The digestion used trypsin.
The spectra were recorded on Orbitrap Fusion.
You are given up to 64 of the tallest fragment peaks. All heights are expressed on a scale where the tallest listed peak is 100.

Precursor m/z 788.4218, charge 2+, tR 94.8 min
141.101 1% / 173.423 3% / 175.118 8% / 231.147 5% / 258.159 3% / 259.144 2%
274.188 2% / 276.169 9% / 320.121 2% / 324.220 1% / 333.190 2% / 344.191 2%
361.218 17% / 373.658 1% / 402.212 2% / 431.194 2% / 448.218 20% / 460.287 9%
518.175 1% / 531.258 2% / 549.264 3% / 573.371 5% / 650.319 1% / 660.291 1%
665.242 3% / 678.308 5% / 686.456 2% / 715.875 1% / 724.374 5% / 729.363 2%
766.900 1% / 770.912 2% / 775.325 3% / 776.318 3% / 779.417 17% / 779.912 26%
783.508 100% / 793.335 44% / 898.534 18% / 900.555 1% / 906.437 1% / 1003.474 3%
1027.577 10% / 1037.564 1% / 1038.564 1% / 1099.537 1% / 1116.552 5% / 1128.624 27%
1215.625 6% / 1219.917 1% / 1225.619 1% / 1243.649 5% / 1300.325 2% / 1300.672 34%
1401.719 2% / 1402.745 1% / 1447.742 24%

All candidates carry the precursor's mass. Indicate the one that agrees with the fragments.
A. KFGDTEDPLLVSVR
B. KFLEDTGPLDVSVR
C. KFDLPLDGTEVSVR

Choice A, KFGDTEDPLLVSVR. b and y ions matched: 24 for A, 11 for B and 11 for C.

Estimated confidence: 0.99
Peak labels:
- y1, 175.118
- b2-H2O, 258.159
- b2-NH3, 259.144
- y2, 274.188
- b2, 276.169
- FGD internal, 320.121
- b3, 333.190
- y3-NH3, 344.191
- y3, 361.218
- b4-NH3, 431.194
- b4, 448.218
- y4, 460.287
- b5-H2O, 531.258
- b5, 549.264
- y5, 573.371
- b6-H2O, 660.291
- b6, 678.308
- y6, 686.456
- y13(2+), 724.374
- b7-H2O, 775.325
- p-H2O(2+), 779.417
- p-NH3(2+), 779.912
- y7, 783.508
- b7, 793.335
- y8, 898.534
- b9, 1003.474
- y9, 1027.577
- b10-NH3, 1099.537
- b10, 1116.552
- y10, 1128.624
- b11, 1215.625
- y11, 1243.649
- y12, 1300.672
- b13, 1401.719
- y13, 1447.742